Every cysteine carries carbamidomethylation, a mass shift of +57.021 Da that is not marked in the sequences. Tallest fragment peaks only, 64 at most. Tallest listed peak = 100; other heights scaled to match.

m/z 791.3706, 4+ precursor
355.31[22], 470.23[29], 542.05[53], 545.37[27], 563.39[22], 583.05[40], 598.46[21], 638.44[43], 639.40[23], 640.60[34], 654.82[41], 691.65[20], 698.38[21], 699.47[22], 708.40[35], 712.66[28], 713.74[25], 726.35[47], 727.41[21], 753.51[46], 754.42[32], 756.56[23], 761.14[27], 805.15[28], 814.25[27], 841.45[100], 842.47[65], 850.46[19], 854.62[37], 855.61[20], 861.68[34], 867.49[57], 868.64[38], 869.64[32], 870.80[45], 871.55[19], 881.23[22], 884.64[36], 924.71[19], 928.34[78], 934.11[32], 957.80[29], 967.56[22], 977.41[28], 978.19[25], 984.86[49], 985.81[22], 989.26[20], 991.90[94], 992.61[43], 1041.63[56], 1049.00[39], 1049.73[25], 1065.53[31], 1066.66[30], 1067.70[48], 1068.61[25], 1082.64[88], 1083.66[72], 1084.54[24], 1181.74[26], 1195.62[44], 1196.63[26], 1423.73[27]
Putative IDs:
- TLGYQYDPEQLDLAENMVSQNDGSFISK - confident, 99%
Mass error: +1.1 ppm | Share of listed intensity explained: 53% | Backbone bonds with an ion: 13 of 27 | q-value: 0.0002 | Measured neutral mass: 3161.453 Da | Stretches of unproven order: T1-Q5, P8-E9, A14-M17, S19-Q20, G23-K28
Identified fragments: y10++ = 542.05, b5-H2O = 545.37, b5 = 563.39, b10++ = 598.46, y6 = 638.44, y6 iso1 = 639.40, b6-H2O = 708.40, b6 = 726.35, b6 iso1 = 727.41, y7 = 753.51, y15++ = 814.25, b7 = 841.45, b7 iso1 = 842.47, y8-NH3 = 850.46, y8 = 867.49, y8 iso1 = 868.64, y16++ = 870.80, y17++ = 928.34, y18++ = 984.86, b17++ = 991.90, y19++ = 1049.00, y10 = 1082.64, y10 iso1 = 1083.66, y11 = 1181.74, b10 = 1195.62, b10 iso1 = 1196.63, b12 = 1423.73

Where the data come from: Organisms in this study: Mus musculus and Rattus norvegicus. Experimental condition: material: brain membrane fraction; treatment: affinity purification with anti-NRX1-3; method: Orbitrap Elite, CID top10. The proteins underwent trypsin digestion. How were the ions fragmented? By CID. Expect fragment mass errors of up to 0.5 m/z.